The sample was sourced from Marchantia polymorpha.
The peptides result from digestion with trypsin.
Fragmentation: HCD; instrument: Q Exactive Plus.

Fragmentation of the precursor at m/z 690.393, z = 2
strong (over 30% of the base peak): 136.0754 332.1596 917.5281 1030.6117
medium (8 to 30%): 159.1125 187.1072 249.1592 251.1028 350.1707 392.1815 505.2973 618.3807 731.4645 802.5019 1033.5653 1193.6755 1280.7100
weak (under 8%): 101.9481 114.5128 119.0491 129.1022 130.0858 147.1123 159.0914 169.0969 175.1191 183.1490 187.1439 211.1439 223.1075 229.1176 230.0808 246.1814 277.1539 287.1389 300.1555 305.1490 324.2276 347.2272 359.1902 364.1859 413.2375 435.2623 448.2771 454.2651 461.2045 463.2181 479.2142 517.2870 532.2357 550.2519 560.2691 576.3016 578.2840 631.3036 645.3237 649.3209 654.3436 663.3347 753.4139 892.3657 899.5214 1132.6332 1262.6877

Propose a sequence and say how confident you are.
{"VSYIDAILGTTVK": "almost certain"}

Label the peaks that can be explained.
y1 (147.1123); y2 (246.1814); y3 (347.2272); y4 (448.2771); y5 (505.2973); y6 (618.3807); y7 (731.4645); y8 (802.5019); y9 (917.5281); y10 (1030.6117); y11 (1193.6755); y12 (1280.7100); b2 (187.1072); b3 (350.1707); b5 (578.2840); b6 (649.3209); y1-H2O (129.1022); y1-NH3 (130.0858); y9-H2O (899.5214); y12-H2O (1262.6877); b2-H2O (169.0969); b3-H2O (332.1596); b5-H2O (560.2691); b6-H2O (631.3036); a2 (159.1125); int. SY-CO (223.1075); int. ID (229.1176); int. YI-CO (249.1592); int. SY (251.1028); int. YI (277.1539); int. IDA (300.1555); int. GTTV (359.1902); int. SYI (364.1859); int. YID (392.1815); int. IDAI (413.2375); int. YIDA (463.2181); int. SYID (479.2142); immonium Y (136.0754)

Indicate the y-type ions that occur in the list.
y1, y2, y3, y4, y5, y6, y7, y8, y9, y10, y11 and y12.

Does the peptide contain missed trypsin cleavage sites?
No.

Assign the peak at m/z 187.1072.
Ion b2 is the peak at m/z 187.1072: the first 2 residues (VS), charge 1+.